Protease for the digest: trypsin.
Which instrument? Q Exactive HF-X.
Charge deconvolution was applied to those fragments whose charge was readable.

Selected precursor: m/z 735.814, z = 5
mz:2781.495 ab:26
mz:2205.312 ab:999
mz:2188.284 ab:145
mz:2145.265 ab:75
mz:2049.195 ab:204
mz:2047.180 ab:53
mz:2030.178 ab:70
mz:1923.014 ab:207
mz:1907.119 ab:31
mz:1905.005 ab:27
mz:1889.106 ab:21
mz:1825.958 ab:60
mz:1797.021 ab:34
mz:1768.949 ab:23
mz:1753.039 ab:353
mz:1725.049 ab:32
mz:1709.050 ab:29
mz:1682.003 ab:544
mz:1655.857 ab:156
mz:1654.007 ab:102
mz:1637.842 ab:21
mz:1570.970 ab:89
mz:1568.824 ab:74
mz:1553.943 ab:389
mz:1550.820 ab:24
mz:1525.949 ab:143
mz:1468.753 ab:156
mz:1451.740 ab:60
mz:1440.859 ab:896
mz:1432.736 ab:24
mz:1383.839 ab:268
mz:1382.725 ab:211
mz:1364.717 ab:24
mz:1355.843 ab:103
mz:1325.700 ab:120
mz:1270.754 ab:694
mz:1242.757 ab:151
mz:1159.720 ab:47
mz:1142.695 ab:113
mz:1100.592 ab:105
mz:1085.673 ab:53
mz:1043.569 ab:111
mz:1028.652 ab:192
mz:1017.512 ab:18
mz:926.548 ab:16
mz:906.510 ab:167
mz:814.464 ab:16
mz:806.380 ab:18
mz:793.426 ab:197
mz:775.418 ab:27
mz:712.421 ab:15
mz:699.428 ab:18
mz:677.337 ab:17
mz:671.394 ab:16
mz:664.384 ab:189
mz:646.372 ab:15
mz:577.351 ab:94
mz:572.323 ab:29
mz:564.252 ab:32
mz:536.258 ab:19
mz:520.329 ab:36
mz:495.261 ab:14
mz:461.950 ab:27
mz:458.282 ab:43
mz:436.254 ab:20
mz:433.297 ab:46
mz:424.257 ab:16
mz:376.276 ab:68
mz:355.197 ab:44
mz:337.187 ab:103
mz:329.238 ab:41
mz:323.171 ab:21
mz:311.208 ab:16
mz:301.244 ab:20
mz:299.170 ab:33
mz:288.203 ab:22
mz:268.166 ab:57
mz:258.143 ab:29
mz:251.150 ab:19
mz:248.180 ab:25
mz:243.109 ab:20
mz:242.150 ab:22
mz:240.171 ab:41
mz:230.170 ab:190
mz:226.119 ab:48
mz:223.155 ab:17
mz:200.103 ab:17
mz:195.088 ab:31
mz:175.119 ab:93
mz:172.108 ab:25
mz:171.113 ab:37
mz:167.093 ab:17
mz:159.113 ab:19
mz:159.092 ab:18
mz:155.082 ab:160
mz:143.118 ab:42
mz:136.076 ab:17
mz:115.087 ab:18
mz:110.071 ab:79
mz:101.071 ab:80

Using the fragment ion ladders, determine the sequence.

The precursor at m/z 735.814, charge 5+, has a neutral mass of 3674.034 Da.

y series (read from the C-terminus; start 19.018, water plus a proton):
y1 376.276: +357.258 = K(+229.16)
y2 433.297: +57.021 = G
y3 520.329: +87.032 = S
y4 577.351: +57.022 = G
y5 664.384: +87.033 = S
y6 793.426: +129.042 = E
y7 906.510: +113.084 = L/I
y8 1043.569: +137.059 = H
y9 1100.592: +57.023 = G
y11 1325.700: +225.108 = a gap that could be P + Q
y12 1382.725: +57.025 = G
y 1568.824: +186.099 = a gap that could be W, or S + V
y 1655.857: +87.033 = S
y 1768.949: +113.092 = L/I
y 1825.958: +57.009 = G
y 1923.014: +97.056 = P
MH+ - last y ion: 1752.03 = an unresolved gap

b series, read from the N-terminus, beginning at a proton (1.007):
b1 329.238: +328.231 = V with the terminal +229.16
b2 458.282: +129.044 = E
b 572.323: +114.041 = a gap consistent with N, or G + G
b 671.394: +99.071 = V
b 1028.652: +357.258 = K(+229.16)
b 1085.673: +57.021 = G
b 1142.695: +57.022 = G
b 1270.754: +128.059 = Q
b 1383.839: +113.085 = L/I
b 1440.859: +57.020 = G
b 1553.943: +113.084 = L/I
b 1682.003: +128.060 = Q
b 1753.039: +71.036 = A
b 1907.119: +154.080 = a gap that could be G + P

Combined: (tmt)-VE[114.041 Da]VK(tmt)GGQLGLQAPGLS[186.099 Da]G[225.108 Da]GHLESGSGK(tmt). These steps give only the mass of each gap. L is written for L/I.

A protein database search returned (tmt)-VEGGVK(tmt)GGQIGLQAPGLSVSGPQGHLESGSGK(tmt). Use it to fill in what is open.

GG accounts for the 114.041 gap (calc. 114.043).
VS accounts for the 186.099 gap (calc. 186.100).
PQ accounts for the 225.108 gap (calc. 225.111).
Its calculated mass is 3674.036 Da, and the precursor gives 3674.034.

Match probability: 0.99
Peak identities: y1 376.276, y2 433.297, y3 520.329, y4 577.351, y5 664.384, y6 793.426, y7 906.510, y8 1043.569, y9 1100.592, y11 1325.700, y12 1382.725, y14 1568.824, y15 1655.857, y16 1768.949, y17 1825.958, y18 1923.014, b1 329.238, b2 458.282, b4 572.323, b5 671.394, b6 1028.652, b7 1085.673, b8 1142.695, b9 1270.754, b10 1383.839, b11 1440.859, b12 1553.943, b13 1682.003, b14 1753.039, b16 1907.119, y5-H2O 646.372, y6-H2O 775.418, y12-H2O 1364.717, y13-H2O 1451.740, y14-H2O 1550.820, y15-H2O 1637.842, y18-H2O 1905.005, b11-NH3^2+ 712.421, b16-H2O 1889.106, b19-H2O 2188.284, a1 301.244, a9 1242.757, a10 1355.843, a12 1525.949, a13 1654.007, a14 1725.049, int(IG-CO) 143.118, int(PG) 155.082, int(GH-CO) 167.093, int(IG) 171.113, int(QA-CO) 172.108, int(GH) 195.088, int(QA) 200.103, int(HL-CO) 223.155, int(PQ) 226.119, int(QI) 242.150, int(GGQ) 243.109, int(HL) 251.150, int(GLS) 258.143, int(PGL) 268.166, int(GQI) 299.170, int(PGLS) 355.197, Imm-Q 101.071, Imm-H 110.071, whole tag 230.170